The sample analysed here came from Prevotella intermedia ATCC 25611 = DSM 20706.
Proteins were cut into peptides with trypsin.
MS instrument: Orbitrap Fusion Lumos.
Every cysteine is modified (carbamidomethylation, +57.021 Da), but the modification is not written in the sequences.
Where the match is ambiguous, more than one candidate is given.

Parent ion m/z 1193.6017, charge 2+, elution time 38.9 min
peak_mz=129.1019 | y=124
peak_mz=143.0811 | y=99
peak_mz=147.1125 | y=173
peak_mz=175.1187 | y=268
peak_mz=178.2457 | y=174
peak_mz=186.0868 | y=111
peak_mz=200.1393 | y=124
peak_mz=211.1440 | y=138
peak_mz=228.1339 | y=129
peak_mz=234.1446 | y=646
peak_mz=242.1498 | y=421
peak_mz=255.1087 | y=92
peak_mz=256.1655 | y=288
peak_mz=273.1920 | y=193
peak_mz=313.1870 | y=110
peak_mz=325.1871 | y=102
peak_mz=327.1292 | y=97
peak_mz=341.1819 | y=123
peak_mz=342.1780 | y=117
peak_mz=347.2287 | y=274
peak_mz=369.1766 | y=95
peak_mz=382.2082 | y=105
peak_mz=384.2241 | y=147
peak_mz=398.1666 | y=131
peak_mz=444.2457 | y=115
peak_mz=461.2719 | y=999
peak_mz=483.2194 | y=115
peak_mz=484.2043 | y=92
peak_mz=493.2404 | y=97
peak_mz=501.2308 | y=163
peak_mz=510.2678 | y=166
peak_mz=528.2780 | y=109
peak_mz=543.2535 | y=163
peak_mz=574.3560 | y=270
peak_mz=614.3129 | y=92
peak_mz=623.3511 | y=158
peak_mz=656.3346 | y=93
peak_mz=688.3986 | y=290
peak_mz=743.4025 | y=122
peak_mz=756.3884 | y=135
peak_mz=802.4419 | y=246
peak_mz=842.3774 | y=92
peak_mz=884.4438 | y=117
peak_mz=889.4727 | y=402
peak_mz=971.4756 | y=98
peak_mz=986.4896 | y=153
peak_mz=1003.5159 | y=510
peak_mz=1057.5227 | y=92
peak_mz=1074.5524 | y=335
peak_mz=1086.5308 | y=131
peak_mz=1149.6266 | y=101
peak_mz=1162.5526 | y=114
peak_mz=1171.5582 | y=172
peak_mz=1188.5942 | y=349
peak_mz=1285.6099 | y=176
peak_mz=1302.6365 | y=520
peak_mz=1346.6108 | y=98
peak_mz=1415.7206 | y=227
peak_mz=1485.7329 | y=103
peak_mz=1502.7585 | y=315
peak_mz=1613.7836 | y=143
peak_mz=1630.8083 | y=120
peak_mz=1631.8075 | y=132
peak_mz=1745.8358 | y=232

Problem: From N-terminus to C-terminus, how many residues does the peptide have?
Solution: Length: 23 residues.

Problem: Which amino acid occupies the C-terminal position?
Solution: K = lysine.

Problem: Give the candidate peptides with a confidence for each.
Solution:
* AALQGSLDQSLNNANSNNINISK - confident, 99%

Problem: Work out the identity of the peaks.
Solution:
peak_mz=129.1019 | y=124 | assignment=y(1)-H2O
peak_mz=143.0811 | y=99 | assignment=b(2)
peak_mz=147.1125 | y=173 | assignment=y(1)
peak_mz=175.1187 | y=268 | assignment=?
peak_mz=178.2457 | y=174 | assignment=?
peak_mz=186.0868 | y=111 | assignment=internal-QG
peak_mz=200.1393 | y=124 | assignment=internal-LN-CO
peak_mz=211.1440 | y=138 | assignment=?
peak_mz=228.1339 | y=129 | assignment=internal-LN
peak_mz=234.1446 | y=646 | assignment=y(2)
peak_mz=242.1498 | y=421 | assignment=internal-LQ
peak_mz=255.1087 | y=92 | assignment=?
peak_mz=256.1655 | y=288 | assignment=b(3)
peak_mz=273.1920 | y=193 | assignment=?
peak_mz=313.1870 | y=110 | assignment=internal-ALQ
peak_mz=325.1871 | y=102 | assignment=?
peak_mz=327.1292 | y=97 | assignment=?
peak_mz=341.1819 | y=123 | assignment=?
peak_mz=342.1780 | y=117 | assignment=internal-LNN
peak_mz=347.2287 | y=274 | assignment=y(3)
peak_mz=369.1766 | y=95 | assignment=?
peak_mz=382.2082 | y=105 | assignment=?
peak_mz=384.2241 | y=147 | assignment=b(4)
peak_mz=398.1666 | y=131 | assignment=?
peak_mz=444.2457 | y=115 | assignment=y(4)-NH3
peak_mz=461.2719 | y=999 | assignment=y(4)
peak_mz=483.2194 | y=115 | assignment=?
peak_mz=484.2043 | y=92 | assignment=?
peak_mz=493.2404 | y=97 | assignment=?
peak_mz=501.2308 | y=163 | assignment=?
peak_mz=510.2678 | y=166 | assignment=b(6)-H2O
peak_mz=528.2780 | y=109 | assignment=b(6)
peak_mz=543.2535 | y=163 | assignment=?
peak_mz=574.3560 | y=270 | assignment=y(5)
peak_mz=614.3129 | y=92 | assignment=?
peak_mz=623.3511 | y=158 | assignment=b(7)-H2O
peak_mz=656.3346 | y=93 | assignment=?
peak_mz=688.3986 | y=290 | assignment=y(6)
peak_mz=743.4025 | y=122 | assignment=?
peak_mz=756.3884 | y=135 | assignment=b(8)
peak_mz=802.4419 | y=246 | assignment=y(7)
peak_mz=842.3774 | y=92 | assignment=?
peak_mz=884.4438 | y=117 | assignment=b(9)
peak_mz=889.4727 | y=402 | assignment=y(8)
peak_mz=971.4756 | y=98 | assignment=b(10)
peak_mz=986.4896 | y=153 | assignment=y(9)-NH3
peak_mz=1003.5159 | y=510 | assignment=y(9)
peak_mz=1057.5227 | y=92 | assignment=y(10)-NH3
peak_mz=1074.5524 | y=335 | assignment=y(10)
peak_mz=1086.5308 | y=131 | assignment=?
peak_mz=1149.6266 | y=101 | assignment=?
peak_mz=1162.5526 | y=114 | assignment=?
peak_mz=1171.5582 | y=172 | assignment=y(11)-NH3
peak_mz=1188.5942 | y=349 | assignment=y(11)
peak_mz=1285.6099 | y=176 | assignment=y(12)-NH3
peak_mz=1302.6365 | y=520 | assignment=y(12)
peak_mz=1346.6108 | y=98 | assignment=?
peak_mz=1415.7206 | y=227 | assignment=y(13)
peak_mz=1485.7329 | y=103 | assignment=y(14)-NH3
peak_mz=1502.7585 | y=315 | assignment=y(14)
peak_mz=1613.7836 | y=143 | assignment=y(15)-NH3
peak_mz=1630.8083 | y=120 | assignment=y(15)
peak_mz=1631.8075 | y=132 | assignment=y(15)+i
peak_mz=1745.8358 | y=232 | assignment=y(16)

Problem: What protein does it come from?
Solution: Uncharacterized protein (CTM46_03220, A0A2D3LJ10), residues 69 to 91 (shared; other genes: 9).